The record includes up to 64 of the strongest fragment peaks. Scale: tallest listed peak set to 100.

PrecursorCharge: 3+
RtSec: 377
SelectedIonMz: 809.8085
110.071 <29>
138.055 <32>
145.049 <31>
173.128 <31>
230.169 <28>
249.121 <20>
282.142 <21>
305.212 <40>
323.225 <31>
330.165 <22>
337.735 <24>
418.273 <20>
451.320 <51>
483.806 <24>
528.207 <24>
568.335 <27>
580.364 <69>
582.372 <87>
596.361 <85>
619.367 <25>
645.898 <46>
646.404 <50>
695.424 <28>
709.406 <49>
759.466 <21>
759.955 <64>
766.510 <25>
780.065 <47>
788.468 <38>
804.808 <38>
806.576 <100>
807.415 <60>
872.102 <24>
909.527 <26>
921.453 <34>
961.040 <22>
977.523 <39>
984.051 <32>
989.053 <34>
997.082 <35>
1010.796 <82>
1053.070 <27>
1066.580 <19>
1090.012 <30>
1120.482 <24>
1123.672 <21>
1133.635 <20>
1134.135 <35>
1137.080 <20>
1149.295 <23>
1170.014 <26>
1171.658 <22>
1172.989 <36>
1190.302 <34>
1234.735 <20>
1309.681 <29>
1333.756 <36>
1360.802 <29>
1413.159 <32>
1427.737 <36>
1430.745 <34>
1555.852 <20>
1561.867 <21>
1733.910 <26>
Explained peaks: 451.320 -> y1, 580.364 -> y2, 709.406 -> y3, 909.527 -> y5, 1561.867 -> y11, 596.361 -> b5(2+), 645.898 -> b6(2+), 759.955 -> b8(2+), 989.053 -> b12(2+), 330.165 -> internal VET, 305.212 -> cleaved tag, 646.404 -> b6(2+) 13C
Best match: [+304.2071]-EK[+304.2071]EPVVVETVEEK[+304.2071]
Assignment confidence: confident, 99%
PTMs: a TMTpro tag on the N-terminus, a TMTpro tag on K2 and a TMTpro tag on K13 | Protein: Large ribosomal subunit protein mL50 (MRPL50, Q8N5N7) | Location: 33-45 | Species: Homo sapiens | Residues whose order the peaks leave open: E1-K2, E3-V5, V7-E8, T9-V10

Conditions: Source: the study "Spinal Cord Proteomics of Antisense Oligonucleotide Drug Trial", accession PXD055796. Source organism: Homo sapiens. Enzyme used for proteolysis: trypsin. Instrument = Orbitrap Astral; fragmentation = HCD.